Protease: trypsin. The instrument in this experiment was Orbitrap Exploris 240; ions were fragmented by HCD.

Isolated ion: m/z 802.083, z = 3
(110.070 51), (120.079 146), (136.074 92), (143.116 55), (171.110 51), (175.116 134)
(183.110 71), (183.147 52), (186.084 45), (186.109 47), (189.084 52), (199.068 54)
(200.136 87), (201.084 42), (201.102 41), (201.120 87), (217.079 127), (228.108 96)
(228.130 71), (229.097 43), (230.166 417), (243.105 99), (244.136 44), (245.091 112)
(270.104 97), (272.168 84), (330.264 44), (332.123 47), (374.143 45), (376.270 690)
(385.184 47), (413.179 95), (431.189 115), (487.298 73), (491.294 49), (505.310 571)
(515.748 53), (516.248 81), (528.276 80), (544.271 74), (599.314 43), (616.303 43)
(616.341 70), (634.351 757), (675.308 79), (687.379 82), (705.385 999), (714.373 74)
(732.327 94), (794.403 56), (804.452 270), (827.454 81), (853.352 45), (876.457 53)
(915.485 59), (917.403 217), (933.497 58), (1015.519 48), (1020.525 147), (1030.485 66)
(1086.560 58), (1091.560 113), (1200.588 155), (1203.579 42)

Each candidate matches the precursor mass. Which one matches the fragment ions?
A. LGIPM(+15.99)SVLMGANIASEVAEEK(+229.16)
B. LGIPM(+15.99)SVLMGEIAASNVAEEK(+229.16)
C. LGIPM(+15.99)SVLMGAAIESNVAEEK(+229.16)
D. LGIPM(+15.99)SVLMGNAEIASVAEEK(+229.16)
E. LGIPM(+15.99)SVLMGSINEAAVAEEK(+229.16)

A, i.e. LGIPM(+15.99)SVLMGANIASEVAEEK(+229.16). b and y ions matched: 15 for A, 10 for B, 11 for C, 11 for D and 10 for E.

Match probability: 0.95
Peak assignments: 143.116 (a2) | 171.110 (b2) | 186.084 (internal AN) | 189.084 (internal SE-CO) | 199.068 (internal SE-H2O) | 200.136 (internal NI-CO) | 201.084 (internal AE) | 217.079 (internal SE) | 228.130 (internal NI) | 230.166 (tag ion) | 243.105 (internal GAN) | 245.091 (internal PM(+15.99)) | 332.123 (internal PM(+15.99)S) | 374.143 (internal MGAN) | 376.270 (y1) | 431.189 (internal PM(+15.99)SV) | 487.298 (y2-H2O) | 505.310 (y2) | 528.276 (b5) | 544.271 (internal PM(+15.99)SVL) | 616.341 (y3-H2O) | 634.351 (y3) | 675.308 (internal PM(+15.99)SVLM) | 687.379 (y4-H2O) | 705.385 (y4) | 714.373 (b7) | 804.452 (y5) | 827.454 (b8) | 915.485 (y6-H2O) | 933.497 (y6) | 1015.519 (b10) | 1020.525 (y7) | 1086.560 (b11) | 1091.560 (y8) | 1200.588 (b12)